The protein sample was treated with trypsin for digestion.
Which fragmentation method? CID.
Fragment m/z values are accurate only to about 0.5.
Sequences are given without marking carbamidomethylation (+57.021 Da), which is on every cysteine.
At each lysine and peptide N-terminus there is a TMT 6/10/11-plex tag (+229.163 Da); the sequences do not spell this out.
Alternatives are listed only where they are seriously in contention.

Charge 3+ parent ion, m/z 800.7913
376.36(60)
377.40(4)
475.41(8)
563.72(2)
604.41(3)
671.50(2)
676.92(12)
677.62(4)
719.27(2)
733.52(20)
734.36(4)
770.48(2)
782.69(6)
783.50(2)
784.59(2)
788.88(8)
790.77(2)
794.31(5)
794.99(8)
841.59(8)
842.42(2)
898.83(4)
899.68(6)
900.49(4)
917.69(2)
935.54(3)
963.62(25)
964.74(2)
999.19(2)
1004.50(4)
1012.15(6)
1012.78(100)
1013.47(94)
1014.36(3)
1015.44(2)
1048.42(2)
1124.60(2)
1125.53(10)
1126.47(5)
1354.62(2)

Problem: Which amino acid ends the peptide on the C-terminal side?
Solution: The residue is lysine (K).

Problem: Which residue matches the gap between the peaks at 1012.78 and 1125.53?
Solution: Difference 112.75, in line with leucine or isoleucine (L/I) (residue mass 113.08).

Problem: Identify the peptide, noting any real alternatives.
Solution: DVGGLEVLINLLDTDEVK - firm, 99%

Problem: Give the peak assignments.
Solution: b8 = 1012.78 | b17(2+) = 1013.47 | y1 = 376.36 | b16(2+) = 963.62 | b12(2+) = 733.52 | b11(2+) = 676.92 | b9 = 1125.53 | y2 = 475.41 | prec-H2O(3+) = 794.99 | b14(2+) = 841.59 | b7 = 899.68 | b9 M+1 = 1126.47 | y1 M+1 = 377.40 | b7 M+1 = 900.49 | y6 = 935.54 | y3 = 604.41 | b5 = 671.50